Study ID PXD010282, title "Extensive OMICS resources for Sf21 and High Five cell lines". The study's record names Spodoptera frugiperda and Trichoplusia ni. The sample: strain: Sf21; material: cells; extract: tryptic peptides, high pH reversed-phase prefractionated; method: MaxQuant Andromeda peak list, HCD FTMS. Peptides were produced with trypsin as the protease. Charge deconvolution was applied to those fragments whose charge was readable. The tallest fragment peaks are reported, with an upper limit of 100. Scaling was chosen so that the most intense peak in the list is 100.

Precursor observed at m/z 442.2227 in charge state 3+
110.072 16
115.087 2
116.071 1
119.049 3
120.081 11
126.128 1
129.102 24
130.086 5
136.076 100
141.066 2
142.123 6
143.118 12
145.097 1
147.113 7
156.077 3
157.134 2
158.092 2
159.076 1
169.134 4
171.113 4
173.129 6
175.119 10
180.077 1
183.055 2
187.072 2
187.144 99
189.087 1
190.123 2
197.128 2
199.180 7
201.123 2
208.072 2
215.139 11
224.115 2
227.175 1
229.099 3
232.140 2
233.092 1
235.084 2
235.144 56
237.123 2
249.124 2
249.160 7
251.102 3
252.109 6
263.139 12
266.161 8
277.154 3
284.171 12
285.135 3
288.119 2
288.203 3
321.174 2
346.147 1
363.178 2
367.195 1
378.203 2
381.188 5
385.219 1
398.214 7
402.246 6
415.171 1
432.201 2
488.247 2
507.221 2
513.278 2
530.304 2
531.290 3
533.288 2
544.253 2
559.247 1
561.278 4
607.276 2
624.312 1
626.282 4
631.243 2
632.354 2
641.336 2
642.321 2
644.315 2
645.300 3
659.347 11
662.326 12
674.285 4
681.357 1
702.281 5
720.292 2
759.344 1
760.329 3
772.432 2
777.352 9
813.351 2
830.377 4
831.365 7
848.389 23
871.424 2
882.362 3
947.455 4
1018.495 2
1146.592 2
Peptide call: TLYVADTYNHK (99%)
PTMs: none
Theoretical neutral mass: 1323.6459 Da
Explained intensity: 73%
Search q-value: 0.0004
Marked peaks: y1 (147.11), y2 (284.17), y3 (398.21), y4 (561.28), y5 (662.33), y6 (777.35), y7 (848.39), y8 (947.46), b2 (215.14), b3 (378.20), y1-H2O (129.10), y1-NH3 (130.09), y2-H2O (266.16), y3-NH3 (381.19), y4-NH3 (544.25), y5-H2O (644.32), y5-NH3 (645.30), y6-H2O (759.34), y6-NH3 (760.33), y7-H2O (830.38), y7-NH3 (831.37), b2-H2O (197.13), a2 (187.14), VA-CO internal (143.12), AD-CO internal (159.08), VA internal (171.11), AD internal (187.07), NH-CO internal (224.12), YV-CO internal (235.14), LY-CO internal (249.16), NH internal (252.11), YV internal (263.14), LY internal (277.15), ADT internal (288.12), YNH internal (415.17), H immonium (110.07), Y immonium (136.08)